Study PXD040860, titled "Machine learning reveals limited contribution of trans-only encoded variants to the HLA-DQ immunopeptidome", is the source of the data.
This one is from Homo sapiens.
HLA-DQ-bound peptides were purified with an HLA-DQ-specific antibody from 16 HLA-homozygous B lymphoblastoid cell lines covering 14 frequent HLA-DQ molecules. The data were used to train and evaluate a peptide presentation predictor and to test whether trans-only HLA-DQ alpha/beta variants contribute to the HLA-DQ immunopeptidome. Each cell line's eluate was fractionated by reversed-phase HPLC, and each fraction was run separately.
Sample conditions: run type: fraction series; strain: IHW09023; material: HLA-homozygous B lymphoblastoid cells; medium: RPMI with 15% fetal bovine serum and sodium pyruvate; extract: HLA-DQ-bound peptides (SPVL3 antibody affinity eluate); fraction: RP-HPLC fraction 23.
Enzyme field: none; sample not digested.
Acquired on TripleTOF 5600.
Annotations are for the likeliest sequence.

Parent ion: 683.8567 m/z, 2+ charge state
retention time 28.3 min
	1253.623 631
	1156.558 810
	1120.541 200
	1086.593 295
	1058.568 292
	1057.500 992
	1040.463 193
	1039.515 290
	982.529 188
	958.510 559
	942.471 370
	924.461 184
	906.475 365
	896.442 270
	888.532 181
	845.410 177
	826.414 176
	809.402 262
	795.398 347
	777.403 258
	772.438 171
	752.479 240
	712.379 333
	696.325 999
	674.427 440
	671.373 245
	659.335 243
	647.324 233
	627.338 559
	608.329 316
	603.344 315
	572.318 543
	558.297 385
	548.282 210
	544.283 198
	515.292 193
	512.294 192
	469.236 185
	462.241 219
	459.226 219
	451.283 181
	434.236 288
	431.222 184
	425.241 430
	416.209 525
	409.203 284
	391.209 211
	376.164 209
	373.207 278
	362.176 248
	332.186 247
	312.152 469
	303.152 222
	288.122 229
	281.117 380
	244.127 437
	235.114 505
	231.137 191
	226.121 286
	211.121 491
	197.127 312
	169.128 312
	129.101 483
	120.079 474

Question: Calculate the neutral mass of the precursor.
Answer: 1365.699 Da, calculated as (m/z − 1.00728) × 2.

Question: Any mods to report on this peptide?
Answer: Modifications to report: none.

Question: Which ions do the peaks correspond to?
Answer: y2 +FD = 281.117, y3 +K = 409.203, y6 +TAD = 696.325, y7 +V = 795.398, y8 +F = 942.471, y9 +D = 1057.500, y10 +V = 1156.558, y11 +P = 1253.623, b4 = 425.241, b5 +F = 572.318, b6 +V = 671.373, b7 +T = 772.438, b9 +AD = 958.510, b10 +K = 1086.593, y3-H2O = 391.209, y7-H2O = 777.403, y8-H2O = 924.461, y9-H2O = 1039.515, y9-NH3 = 1040.463, b11-H2O++ = 608.329, internal PV = 197.127, internal TAD = 288.122, internal VDF = 362.176, internal PVDF = 459.226, internal ADKF = 462.241, internal PVDFV = 558.297, immonium F = 120.079

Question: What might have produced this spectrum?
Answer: LPVDFVTADKFD
Confidence: confident, 99%
Not ruled out: none close

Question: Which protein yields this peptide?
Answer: Phosphoglycerate kinase 1 (PGK1, P00558), residues 282 to 293.

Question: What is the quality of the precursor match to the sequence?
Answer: With a calculated m/z of 683.8481, the error comes to +12.6 ppm.